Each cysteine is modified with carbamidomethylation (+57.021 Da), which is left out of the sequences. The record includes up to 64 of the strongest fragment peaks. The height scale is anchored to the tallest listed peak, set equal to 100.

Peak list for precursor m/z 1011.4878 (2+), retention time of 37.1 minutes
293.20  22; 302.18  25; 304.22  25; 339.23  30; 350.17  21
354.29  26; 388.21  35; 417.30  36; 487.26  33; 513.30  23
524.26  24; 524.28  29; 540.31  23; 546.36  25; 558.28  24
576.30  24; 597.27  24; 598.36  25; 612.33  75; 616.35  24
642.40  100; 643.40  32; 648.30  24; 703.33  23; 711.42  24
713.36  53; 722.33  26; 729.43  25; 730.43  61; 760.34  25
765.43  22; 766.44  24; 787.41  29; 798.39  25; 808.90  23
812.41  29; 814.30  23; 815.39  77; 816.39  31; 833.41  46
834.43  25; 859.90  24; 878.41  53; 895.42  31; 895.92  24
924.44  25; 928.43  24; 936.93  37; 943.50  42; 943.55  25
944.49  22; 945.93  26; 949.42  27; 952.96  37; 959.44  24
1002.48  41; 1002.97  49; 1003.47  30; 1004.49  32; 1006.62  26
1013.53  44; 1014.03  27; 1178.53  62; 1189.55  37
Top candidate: SNVSSTGSIDMVDSPQLATL
Confidence: probable
Mods: none
Formula: C83H140N22O34S
Calculated mass: 2020.9623 Da
Error: -0.6 ppm
Explained intensity: 35%
Bonds covered: 9 of 19
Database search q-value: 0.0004
Protein: Microtubule-associated protein tau (MAPT, P10636)
Marked peaks: [(304.22, "y3"), (417.30, "y4"), (642.40, "y6"), (729.43, "y7"), (943.50, "y9"), (1189.55, "y11"), (388.21, "b4"), (576.30, "b6"), (833.41, "b9"), (1178.53, "b12"), (711.42, "y7-H2O"), (558.28, "b6-H2O"), (616.35, "b7-NH3"), (703.33, "b8-NH3"), (815.39, "b9-H2O"), (1002.48, "parent-H2O++"), (643.40, "y6 iso1"), (816.39, "b9-H2O iso1"), (834.43, "b9 iso1")]

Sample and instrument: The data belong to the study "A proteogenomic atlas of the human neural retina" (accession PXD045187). The specimen is from Homo sapiens. Recorded for this sample: material: neural retina; clinical group: healthy (no visual impairment). Digest: chymotrypsin. Spectra from timsTOF Pro 2. MS2 resolution: low (0.5 m/z tolerance).